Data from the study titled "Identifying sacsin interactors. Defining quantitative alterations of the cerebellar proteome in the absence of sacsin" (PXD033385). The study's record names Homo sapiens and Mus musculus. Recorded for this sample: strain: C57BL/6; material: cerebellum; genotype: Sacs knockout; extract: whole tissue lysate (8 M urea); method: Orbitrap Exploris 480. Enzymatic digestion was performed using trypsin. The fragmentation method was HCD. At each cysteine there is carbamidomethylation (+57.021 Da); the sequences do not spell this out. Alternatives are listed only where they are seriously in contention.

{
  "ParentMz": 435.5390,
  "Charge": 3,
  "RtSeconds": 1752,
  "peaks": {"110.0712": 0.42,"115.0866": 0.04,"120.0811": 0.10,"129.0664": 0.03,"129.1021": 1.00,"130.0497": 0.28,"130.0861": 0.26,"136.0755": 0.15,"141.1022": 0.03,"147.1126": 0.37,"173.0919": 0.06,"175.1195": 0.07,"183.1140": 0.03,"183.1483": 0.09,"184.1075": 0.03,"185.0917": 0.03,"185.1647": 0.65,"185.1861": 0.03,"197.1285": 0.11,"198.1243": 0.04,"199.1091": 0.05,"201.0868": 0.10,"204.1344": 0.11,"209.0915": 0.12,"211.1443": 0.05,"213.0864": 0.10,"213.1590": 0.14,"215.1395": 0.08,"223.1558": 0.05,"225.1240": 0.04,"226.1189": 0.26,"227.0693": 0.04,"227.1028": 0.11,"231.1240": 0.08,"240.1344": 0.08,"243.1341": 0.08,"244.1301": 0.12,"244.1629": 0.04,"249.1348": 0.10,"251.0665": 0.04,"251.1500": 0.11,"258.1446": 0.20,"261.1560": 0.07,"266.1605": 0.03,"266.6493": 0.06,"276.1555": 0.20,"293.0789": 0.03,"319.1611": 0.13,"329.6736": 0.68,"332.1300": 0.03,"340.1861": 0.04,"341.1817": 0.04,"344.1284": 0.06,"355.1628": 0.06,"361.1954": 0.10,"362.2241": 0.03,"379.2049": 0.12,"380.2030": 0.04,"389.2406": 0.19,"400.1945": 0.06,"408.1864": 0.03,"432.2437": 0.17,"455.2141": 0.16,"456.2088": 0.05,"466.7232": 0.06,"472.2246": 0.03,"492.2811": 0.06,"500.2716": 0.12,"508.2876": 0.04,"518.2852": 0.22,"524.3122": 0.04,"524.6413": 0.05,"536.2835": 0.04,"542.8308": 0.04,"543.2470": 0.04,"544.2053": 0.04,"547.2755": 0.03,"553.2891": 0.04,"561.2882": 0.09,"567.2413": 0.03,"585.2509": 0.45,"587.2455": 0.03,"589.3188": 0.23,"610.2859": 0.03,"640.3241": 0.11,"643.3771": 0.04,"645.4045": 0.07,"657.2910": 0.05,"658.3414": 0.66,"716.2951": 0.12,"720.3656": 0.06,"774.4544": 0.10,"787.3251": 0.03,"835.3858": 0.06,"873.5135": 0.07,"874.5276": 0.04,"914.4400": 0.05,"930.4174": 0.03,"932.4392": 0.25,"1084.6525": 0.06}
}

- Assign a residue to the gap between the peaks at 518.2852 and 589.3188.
  Subtraction gives 71.0336, which matches the residue mass of alanine (A) (71.0371).

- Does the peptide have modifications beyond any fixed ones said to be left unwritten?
  Modified: yes (acetylation on the N-terminus).

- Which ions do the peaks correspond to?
  129.1021,y1-H2O
130.0497,b1
130.0861,y1-NH3
147.1126,y1
227.0693,b2-H2O
227.1028,b4-NH3++
258.1446,y2-H2O
276.1555,y2
332.1300,int. MAE
341.1817,int. DKP
344.1284,int. PDM
355.1628,b3-H2O
389.2406,y3
456.2088,int. DKPD
466.7232,y8++
472.2246,int. KPDM
500.2716,y4-H2O
518.2852,y4
544.2053,int. PDMAE
567.2413,b5-H2O
585.2509,b5
589.3188,y5
657.2910,int. PDMAEI
716.2951,b6
720.3656,y6
787.3251,b7
835.3858,y7
932.4392,y8

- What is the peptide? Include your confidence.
  (ac)-SDKPDMAEIEK (secure)

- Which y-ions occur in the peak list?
  y1, y2, y3, y4, y5, y6, y7 and y8.

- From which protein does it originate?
  Thymosin beta-4 (TMSB4X, P62328, Homo sapiens), residues 2 to 12 (other genes whose proteins hold it: 1).

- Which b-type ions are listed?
  b1, b5, b6 and b7.